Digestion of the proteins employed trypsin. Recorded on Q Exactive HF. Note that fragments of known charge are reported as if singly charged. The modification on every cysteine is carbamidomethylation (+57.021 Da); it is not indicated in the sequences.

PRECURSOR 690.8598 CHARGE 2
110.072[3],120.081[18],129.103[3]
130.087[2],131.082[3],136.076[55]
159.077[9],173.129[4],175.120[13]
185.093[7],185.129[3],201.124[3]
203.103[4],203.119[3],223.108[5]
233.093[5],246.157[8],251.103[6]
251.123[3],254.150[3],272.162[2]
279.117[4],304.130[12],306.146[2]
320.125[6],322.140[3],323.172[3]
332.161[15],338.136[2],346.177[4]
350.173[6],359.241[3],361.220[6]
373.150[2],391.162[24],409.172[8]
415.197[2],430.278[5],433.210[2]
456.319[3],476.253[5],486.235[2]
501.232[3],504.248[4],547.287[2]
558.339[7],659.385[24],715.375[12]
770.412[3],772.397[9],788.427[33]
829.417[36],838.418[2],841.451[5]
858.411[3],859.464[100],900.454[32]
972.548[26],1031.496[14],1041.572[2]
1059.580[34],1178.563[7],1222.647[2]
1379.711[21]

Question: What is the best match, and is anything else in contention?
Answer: ASYSIAETQAIAR - confident

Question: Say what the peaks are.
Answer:
- 859.464: y8
- 136.076: immonium Y
- 1059.580: y10
- 788.427: y7
- 972.548: y9
- 391.162: b4-H2O
- 659.385: y6
- 175.120: y1
- 304.130: b3-H2O
- 159.077: b2
- 409.172: b4
- 246.157: y2
- 558.339: y5
- 251.103: int SY
- 320.125: int SYS-H2O
- 841.451: y8-H2O
- 223.108: int SY-CO
- 430.278: y4
- 233.093: int SY-H2O
- 173.129: int SI-CO
- 504.248: b5-H2O
- 201.124: int SI
- 770.412: y7-H2O
- 322.140: b3
- 359.241: y3
- 131.082: a2
- 254.150: int SIA-H2O
- 185.129: int IA
- 338.136: int SYS
- 272.162: int SIA
- 1041.572: y10-H2O
- 1222.647: y11

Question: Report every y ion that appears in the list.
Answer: y1, y2, y3, y4, y5, y6, y7, y8, y9, y10 and y11.

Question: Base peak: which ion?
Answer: m/z 859.464 is due to y8, that is, the last 8 residues (AETQAIAR), charge 1+.

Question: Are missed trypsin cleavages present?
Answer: Zero.